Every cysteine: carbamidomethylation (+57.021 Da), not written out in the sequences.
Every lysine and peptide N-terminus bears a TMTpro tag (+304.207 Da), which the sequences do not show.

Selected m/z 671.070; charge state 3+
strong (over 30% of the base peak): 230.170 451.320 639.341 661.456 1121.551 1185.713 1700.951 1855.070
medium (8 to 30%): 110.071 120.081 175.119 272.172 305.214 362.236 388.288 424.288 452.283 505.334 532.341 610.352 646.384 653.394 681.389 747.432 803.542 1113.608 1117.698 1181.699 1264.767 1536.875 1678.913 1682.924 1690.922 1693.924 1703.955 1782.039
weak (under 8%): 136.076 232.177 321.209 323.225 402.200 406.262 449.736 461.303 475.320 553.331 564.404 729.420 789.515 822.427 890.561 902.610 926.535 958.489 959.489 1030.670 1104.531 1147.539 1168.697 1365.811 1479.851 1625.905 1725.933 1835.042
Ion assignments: y1 +R = 175.119 | y2 +P = 272.172 | y4 +VK = 803.542 | y5 +V = 902.610 | y6 +Q = 1030.670 | y7 +S = 1117.698 | y8 +F = 1264.767 | y9 +T = 1365.811 | y10 +N = 1479.851 | y11 +G = 1536.875 | b1 +G = 362.236 | b2 +I = 475.320 | b3 +G = 532.341 | b4 +N = 646.384 | b5 +T = 747.432 | b5-H2O = 729.420 | imm F = 120.081 | intact tag = 305.214
Putative IDs: {"GIGNTFSQVVKPR": 0.99}
Elemental formula: C78[13C]14H153N21[15N]4O24; Theoretical neutral mass: 2010.1871 Da; Share of listed intensity explained: 22%; Cleavages seen: 11 of 12; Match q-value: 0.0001; Species: Mus musculus
Another precursor seems to contribute: FTGAPLK (2+, m/z 671.42): y1 = 451.320 | b2 = 553.331 | y2 = 564.404 | b3 = 610.352 | y3 = 661.456 | b4 = 681.389 | y5 = 789.515 | y6 = 890.561

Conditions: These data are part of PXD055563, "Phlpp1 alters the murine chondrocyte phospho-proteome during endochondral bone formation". Organism of origin: Mus musculus. Experimental condition: material: chondrocytes; extract: total protein (unenriched); fraction: 07. Protease used: trypsin. Spectrometer: Orbitrap Fusion Lumos.